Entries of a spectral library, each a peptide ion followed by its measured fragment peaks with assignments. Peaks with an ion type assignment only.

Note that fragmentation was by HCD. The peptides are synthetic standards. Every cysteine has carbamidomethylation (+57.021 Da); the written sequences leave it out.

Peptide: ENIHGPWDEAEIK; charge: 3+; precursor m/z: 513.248
110.07 : 258 = immonium H
127.09 : 44 = int(GP-CO)
129.10 : 237 = y1-H2O
130.09 : 160 = y1-NH3
147.11 : 405 = y1
155.08 : 99 = int(GP)
159.09 : 616 = immonium W
183.08 : 46 = int(EA-H2O)
195.09 : 76 = int(HG)
201.09 : 154 = int(EA)
217.08 : 92 = int(DE-CO)
226.08 : 140 = b2-H2O
242.19 : 75 = y2-H2O
244.09 : 61 = b2
245.08 : 198 = int(DE)
251.15 : 102 = int(IH)
260.20 : 718 = y2
312.12 : 55 = int(EAE-H2O)
316.11 : 132 = int(DEA)
330.13 : 153 = int(EAE)
341.16 : 68 = int(GPW)
371.23 : 223 = y3-H2O
389.24 : 140 = y3
408.69 : 138 = b7-H2O²⁺
445.16 : 281 = int(DEAE)
456.19 : 48 = int(GPWD)
460.28 : 635 = y4
466.21 : 38 = b8-H2O²⁺
476.23 : 418 = b4-H2O
478.22 : 48 = int(HGPW)
494.24 : 66 = b4
533.25 : 850 = b5-H2O
551.26 : 83 = b5
571.31 : 218 = y5-H2O
589.32 : 607 = y5
591.28 : 184 = y10²⁺
630.30 : 330 = b6-H2O
647.82 : 44 = y11²⁺
648.32 : 55 = y11²⁺+i
686.33 : 105 = y6-H2O
687.32 : 90 = y6-NH3
704.35 : 1000 = y6
816.38 : 168 = b7-H2O
890.43 : 147 = y7
931.41 : 245 = b8-H2O
949.41 : 40 = b8
987.48 : 48 = y8
1044.50 : 130 = y9
1060.44 : 66 = b9-H2O
Conf.: near certain, 99%

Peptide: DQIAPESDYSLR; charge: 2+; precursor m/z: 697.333
101.07 : 75 = immonium Q
102.05 : 87 = immonium E
136.08 : 266 = immonium Y
158.09 : 36 = y1-NH3
175.12 : 321 = y1
216.10 : 88 = a2
226.08 : 106 = b2-H2O
227.07 : 136 = b2-NH3
244.09 : 1000 = b2
288.20 : 87 = y2
314.14 : 47 = int(PES)
329.18 : 51 = a3
339.16 : 42 = b3-H2O
357.18 : 213 = b3
375.24 : 39 = y3
429.16 : 55 = int(PESD)
538.30 : 248 = y4
653.32 : 36 = y5
722.35 : 36 = y6-H2O
740.36 : 139 = y6
869.40 : 75 = y7
948.44 : 36 = y8-H2O
966.45 : 642 = y8
1037.49 : 272 = y9
1150.57 : 109 = y10
Conf.: near certain, 99%